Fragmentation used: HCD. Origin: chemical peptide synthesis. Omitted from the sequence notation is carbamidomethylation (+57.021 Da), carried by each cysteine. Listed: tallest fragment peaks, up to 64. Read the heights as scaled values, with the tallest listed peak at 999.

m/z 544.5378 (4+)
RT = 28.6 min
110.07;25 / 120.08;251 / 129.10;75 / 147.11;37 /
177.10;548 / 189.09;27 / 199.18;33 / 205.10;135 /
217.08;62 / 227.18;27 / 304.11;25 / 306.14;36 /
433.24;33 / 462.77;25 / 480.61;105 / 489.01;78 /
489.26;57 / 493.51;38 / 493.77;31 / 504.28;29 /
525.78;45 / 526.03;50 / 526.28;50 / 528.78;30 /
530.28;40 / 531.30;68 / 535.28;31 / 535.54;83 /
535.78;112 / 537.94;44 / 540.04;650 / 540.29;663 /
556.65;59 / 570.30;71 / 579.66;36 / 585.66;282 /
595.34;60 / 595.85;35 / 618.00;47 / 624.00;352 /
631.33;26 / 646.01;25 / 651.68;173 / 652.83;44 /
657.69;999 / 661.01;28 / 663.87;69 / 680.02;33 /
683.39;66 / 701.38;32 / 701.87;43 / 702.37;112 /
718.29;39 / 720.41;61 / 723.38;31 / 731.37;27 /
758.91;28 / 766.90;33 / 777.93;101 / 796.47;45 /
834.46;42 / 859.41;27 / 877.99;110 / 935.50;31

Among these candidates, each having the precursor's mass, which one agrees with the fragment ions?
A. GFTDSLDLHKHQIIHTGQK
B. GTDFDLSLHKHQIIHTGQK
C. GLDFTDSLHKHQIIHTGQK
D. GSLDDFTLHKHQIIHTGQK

Result: A, GFTDSLDLHKHQIIHTGQK. Matches (b and y ions) = 20 for A, 13 for B, 11 for C and 11 for D.

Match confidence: 99%
Matched peaks: 110.07 imm(H) | 120.08 imm(F) | 129.10 y1-H2O+ | 147.11 y1+ | 177.10 a2+ | 189.09 int(TD-CO) | 199.18 int(II-CO) | 205.10 b2+ | 217.08 int(TD) | 227.18 int(II) | 304.11 int(TDS) | 306.14 b3+ | 433.24 y4+ | 462.77 y8++ | 480.61 y12+++ | 493.51 y17++++ | 530.28 y18++++ | 531.30 y9++ | 540.04 precursor-H2O++++ | 540.29 precursor-NH3++++ | 556.65 y14+++ | 570.30 y5+ | 585.66 y15+++ | 595.34 y10++ | 624.00 y16+++ | 657.69 y17+++ | 663.87 y11++ | 683.39 y6+ | 720.41 y12++ | 777.93 y13++ | 796.47 y7+ | 877.99 y15++ | 935.50 y16++